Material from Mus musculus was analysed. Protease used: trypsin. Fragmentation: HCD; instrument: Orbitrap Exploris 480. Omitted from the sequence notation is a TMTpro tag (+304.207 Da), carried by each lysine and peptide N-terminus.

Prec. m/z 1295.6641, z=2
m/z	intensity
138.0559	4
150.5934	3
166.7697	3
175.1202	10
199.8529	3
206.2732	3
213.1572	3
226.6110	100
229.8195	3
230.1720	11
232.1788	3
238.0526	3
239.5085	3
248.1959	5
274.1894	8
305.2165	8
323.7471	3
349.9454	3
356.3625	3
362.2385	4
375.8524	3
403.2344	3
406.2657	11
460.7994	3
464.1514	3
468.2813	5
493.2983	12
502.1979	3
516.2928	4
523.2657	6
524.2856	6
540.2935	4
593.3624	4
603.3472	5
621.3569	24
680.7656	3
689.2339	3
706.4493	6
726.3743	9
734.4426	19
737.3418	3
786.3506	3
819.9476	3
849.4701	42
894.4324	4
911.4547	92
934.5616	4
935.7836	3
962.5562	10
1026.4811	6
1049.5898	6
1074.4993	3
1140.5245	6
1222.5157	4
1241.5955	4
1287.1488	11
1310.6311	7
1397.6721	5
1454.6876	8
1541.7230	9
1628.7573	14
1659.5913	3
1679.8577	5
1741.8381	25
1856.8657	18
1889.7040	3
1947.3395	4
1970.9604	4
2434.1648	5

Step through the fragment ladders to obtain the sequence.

Precursor neutral mass is 2589.314 Da (m/z 1295.6641, charge state 2+).

y-ion series, C-terminus onward, starting at 19.018 (water plus a proton):
y1 175.1202: +156.1024 = R
y2 274.1894: +99.0692 = V
y3 403.2344: +129.0450 = E
y4 540.2935: +137.0591 = H
y5 726.3743: +186.0808 = W
y7 911.4547: +185.0804 = a gap that may be A + N, or G + Q (this step gives no order)
y8 1026.4811: +115.0264 = D
y9 1140.5245: +114.0434 = N
y11 1310.6311: +170.1066 = a gap that may be A + V, or G + L/I (this step gives no order)
y12 1397.6721: +87.0410 = S
y13 1454.6876: +57.0155 = G
y14 1541.7230: +87.0354 = S
y15 1628.7573: +87.0343 = S
y16 1741.8381: +113.0808 = L/I
y17 1856.8657: +115.0276 = D
How far from the last y ion to MH+? 733.46 = a gap that this step does not resolve

Start at 1.007 (a proton) and follow the b series from the N-terminus:
b1 406.2657: +405.2584 = T with the terminal +304.21
b2 493.2983: +87.0326 = S
b3 621.3569: +128.0586 = Q
b4 734.4426: +113.0857 = L/I
b5 849.4701: +115.0275 = D
b6 962.5562: +113.0861 = L/I
b7 1049.5898: +87.0336 = S
b? 1679.8577: +630.2679 = a gap that this step does not resolve

From these steps alone: TSQLDLSSGS{170.1066}ND{185.0804}WHEVR. Each L may be isoleucine.

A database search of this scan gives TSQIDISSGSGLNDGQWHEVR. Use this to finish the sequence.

170.1066 Da is GL, whose residues add up to 170.106.
185.0804 Da is GQ, whose residues add up to 185.080.
Whole peptide: calculated 2589.274 Da, measured 2589.314.

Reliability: 0.90
Marked peaks: {"y1": 175.1202, "y2": 274.1894, "y3": 403.2344, "y4": 540.2935, "y5": 726.3743, "y7": 911.4547, "y8": 1026.4811, "y9": 1140.5245, "y11": 1310.6311, "y12": 1397.6721, "y13": 1454.6876, "y14": 1541.7230, "y15": 1628.7573, "y16": 1741.8381, "y17": 1856.8657, "b1": 406.2657, "b2": 493.2983, "b3": 621.3569, "b4": 734.4426, "b5": 849.4701, "b6": 962.5562, "b7": 1049.5898, "b14": 1679.8577, "y4-NH3": 523.2657, "y7-NH3": 894.4324, "b3-H2O": 603.3472, "a3": 593.3624, "a4": 706.4493, "a6": 934.5616, "precursor-NH3++": 1287.1488, "intact tag": 305.2165}